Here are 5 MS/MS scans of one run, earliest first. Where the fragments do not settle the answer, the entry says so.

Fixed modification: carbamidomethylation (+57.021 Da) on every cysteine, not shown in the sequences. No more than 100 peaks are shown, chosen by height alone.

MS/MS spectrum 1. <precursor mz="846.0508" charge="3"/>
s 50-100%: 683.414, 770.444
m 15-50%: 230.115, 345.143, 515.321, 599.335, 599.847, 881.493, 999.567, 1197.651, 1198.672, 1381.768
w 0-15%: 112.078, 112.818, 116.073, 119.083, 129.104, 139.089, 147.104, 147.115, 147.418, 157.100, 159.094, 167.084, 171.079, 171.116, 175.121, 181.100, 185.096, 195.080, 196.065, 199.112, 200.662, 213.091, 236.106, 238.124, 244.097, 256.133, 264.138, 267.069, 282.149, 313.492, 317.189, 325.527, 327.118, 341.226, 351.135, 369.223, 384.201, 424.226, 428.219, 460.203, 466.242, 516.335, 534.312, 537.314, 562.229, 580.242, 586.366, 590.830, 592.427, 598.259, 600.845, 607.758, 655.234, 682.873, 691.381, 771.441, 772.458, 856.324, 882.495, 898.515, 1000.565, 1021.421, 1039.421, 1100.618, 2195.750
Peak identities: 129.10 is y1-H2O, 147.12 is y1, 171.12 is int(TP-CO), 181.10 is int(TP-H2O), 199.11 is int(TP), 213.09 is b2-NH3, 230.12 is b2, 244.10 is int(QD), 256.13 is int(SPA), 264.14 is int(PSP-H2O), 282.15 is int(PSP), 345.14 is b3, 424.23 is int(PAPSA), 428.22 is int(PTTQ), 515.32 is y5, 586.37 is y6, 590.83 is y12-NH3²⁺, 598.26 is b6-H3PO4, 599.34 is y12²⁺, 682.87 is y14-NH3²⁺, 683.41 is y7, 691.38 is y14²⁺, 770.44 is y8, 771.44 is y8 isotope, 881.49 is y9-NH3, 882.50 is y9-NH3 isotope, 898.52 is y9, 999.57 is y10, 1000.57 is y10 isotope, 1100.62 is y11, 1197.65 is y12, 1381.77 is y14
Top candidate: TQDPSS[Phospho]PCTTPSPTTQSPAPSAIK [low] or TQDPS[Phospho]SPCTTPSPTTQSPAPSAIK [very low] or TQDPSSPCTT[Phospho]PSPTTQSPAPSAIK [very low]
These differ only in where the modification sits.

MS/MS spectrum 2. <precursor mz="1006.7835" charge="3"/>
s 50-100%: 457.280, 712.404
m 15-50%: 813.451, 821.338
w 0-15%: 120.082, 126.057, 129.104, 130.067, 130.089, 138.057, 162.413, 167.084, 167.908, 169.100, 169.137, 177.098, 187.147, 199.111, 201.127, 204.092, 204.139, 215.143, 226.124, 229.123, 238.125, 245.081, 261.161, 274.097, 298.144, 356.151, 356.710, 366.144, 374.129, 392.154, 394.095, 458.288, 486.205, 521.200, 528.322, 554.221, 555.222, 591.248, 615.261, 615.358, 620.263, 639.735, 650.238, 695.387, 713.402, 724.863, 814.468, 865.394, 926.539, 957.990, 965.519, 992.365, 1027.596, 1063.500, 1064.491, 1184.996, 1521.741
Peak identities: 120.08 is imm(F), 129.10 is y1-H2O, 130.09 is y1-NH3, 169.10 is int(PA), 187.15 is int(TL-CO), 199.11 is int(TP), 201.13 is a2, 215.14 is int(TL), 229.12 is b2, 245.08 is int(DE), 261.16 is y2, 298.14 is int(PAE), 356.71 is y7²⁺, 457.28 is y4, 458.29 is y4 isotope, 528.32 is y5, 615.36 is y6, 620.26 is b5, 695.39 is y7-NH3, 712.40 is y7, 713.40 is y7 isotope, 813.45 is y8, 926.54 is y9, 1027.60 is y10
Top candidate: VEFDEEFSGT[Phospho]PAEGTGEETLTPSAPVNK [low] or VEFDEEFSGTPAEGT[Phospho]GEETLTPSAPVNK [very low] or VEFDEEFS[Phospho]GTPAEGTGEETLTPSAPVNK [very low]
These differ only in where the modification sits.

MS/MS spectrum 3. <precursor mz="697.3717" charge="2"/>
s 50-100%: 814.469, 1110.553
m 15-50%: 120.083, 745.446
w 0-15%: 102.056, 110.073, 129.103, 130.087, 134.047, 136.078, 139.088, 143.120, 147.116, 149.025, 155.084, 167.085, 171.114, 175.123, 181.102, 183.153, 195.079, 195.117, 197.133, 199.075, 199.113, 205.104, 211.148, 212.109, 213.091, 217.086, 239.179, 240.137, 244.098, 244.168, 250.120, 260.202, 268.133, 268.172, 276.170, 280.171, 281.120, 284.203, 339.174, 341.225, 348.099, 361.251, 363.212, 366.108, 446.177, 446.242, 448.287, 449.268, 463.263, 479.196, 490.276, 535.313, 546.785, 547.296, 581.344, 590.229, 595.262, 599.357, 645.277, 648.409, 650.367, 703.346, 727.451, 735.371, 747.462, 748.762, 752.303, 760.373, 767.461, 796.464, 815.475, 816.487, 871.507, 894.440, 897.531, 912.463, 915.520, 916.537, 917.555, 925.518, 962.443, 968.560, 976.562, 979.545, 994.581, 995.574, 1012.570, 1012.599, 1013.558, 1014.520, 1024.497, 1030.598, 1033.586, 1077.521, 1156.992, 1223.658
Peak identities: 129.10 is y1-H2O, 130.09 is y1-NH3, 143.12 is a2, 147.12 is y1, 171.11 is b2, 183.15 is int(LP-CO), 211.15 is int(LP), 260.20 is y2, 348.10 is int(PTS[Phospho]-H2O), 361.25 is y3, 366.11 is int(PTS[Phospho]), 479.20 is int(LPTS[Phospho]), 535.31 is y5, 745.45 is y7, 814.47 is y8-H3PO4, 815.48 is y8-H3PO4 isotope, 894.44 is y8-H2O, 915.52 is y9-H3PO4, 1012.57 is y10-H3PO4, 1110.55 is y10
Top candidate: LGLPTS[Phospho]PLSSTLK [high]

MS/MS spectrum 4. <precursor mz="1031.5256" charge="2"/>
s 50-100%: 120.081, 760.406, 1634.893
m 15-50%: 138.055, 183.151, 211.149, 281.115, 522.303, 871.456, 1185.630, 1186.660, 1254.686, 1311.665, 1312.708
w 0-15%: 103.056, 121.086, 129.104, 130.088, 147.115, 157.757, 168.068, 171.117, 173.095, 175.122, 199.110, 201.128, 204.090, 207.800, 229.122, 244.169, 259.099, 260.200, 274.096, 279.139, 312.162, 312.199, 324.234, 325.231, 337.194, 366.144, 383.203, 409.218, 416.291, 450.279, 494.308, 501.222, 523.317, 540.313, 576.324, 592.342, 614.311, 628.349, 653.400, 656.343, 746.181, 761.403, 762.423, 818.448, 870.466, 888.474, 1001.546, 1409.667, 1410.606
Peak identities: 129.10 is y1-H2O, 130.09 is y1-NH3, 147.12 is y1, 171.12 is int(IG), 199.11 is int(TP), 201.13 is a2, 229.12 is b2, 260.20 is y2, 312.16 is b3-H2O, 324.23 is int(PLI), 409.22 is b4-H2O, 416.29 is y4, 501.22 is int(PSCGV), 522.30 is b5-H2O, 540.31 is b5, 576.32 is y5, 653.40 is b6, 656.34 is y13-H3PO4²⁺, 760.41 is y7, 761.40 is y7 isotope, 870.47 is y8-H2O, 871.46 is y8-NH3, 888.47 is y8, 1001.55 is y9, 1185.63 is y11, 1409.67 is y13, 1634.89 is y16-H3PO4
Top candidate: EVTPLIGS[Phospho]PSIQPSCGVIK [high]

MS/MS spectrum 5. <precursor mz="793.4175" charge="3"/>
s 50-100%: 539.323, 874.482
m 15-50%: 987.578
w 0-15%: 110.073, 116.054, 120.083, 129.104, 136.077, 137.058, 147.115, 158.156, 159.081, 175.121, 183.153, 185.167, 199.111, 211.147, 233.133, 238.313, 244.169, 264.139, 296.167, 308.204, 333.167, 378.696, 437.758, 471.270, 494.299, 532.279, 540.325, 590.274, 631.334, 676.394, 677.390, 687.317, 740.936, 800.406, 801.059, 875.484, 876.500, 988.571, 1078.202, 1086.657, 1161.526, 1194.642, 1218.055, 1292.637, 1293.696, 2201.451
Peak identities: 110.07 is imm(H), 129.10 is y1-H2O, 136.08 is imm(Y), 147.12 is y1, 183.15 is a2, 199.11 is int(PT), 211.15 is b2, 244.17 is y2, 296.17 is int(PPT), 308.20 is b3, 471.27 is b4, 494.30 is y9²⁺, 539.32 is y5, 540.33 is y5 isotope, 676.39 is y6, 740.94 is y14²⁺, 800.41 is b7-H3PO4, 874.48 is y8, 875.48 is y8 isotope, 987.58 is y9, 1086.66 is y10, 1161.53 is b10-H2O, 1194.64 is b11-H3PO4, 1292.64 is b11, 1293.70 is b12-H3PO4
Top candidate: LPPYPYS[Phospho]PPSLVIPTHPPTPK [fairly high]

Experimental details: Sample from Mus musculus. The study asks how T cell receptor, TGF-beta receptor and IL-6 receptor signals combine to shape early kinase signalling during regulatory T cell versus Th17 induction. D10.G4.1 mouse CD4+ T cells were left unactivated or stimulated for 10 min with combinations of CD3/CD28 beads, TGF-beta1 and IL-6 (four biological replicates), and phosphopeptides were quantified label-free. Cells lysed in SDS, S-trap digestion with trypsin, C18 desalting, Fe-NTA phosphopeptide enrichment on AssayMAP Bravo; nanoACQUITY C18 100-min gradient, Q Exactive positive mode DDA, PEAKS label-free quantitation. Sample details: strain: D10.G4.1 T cell line; material: CD4+ T cells; time: 10 min; medium: RPMI 1640 with 10% fetal bovine serum and IL-2; extract: Fe-NTA phosphopeptide enrichment of tryptic digest. Proteins were subjected to digestion with trypsin. Recorded on Q Exactive HF.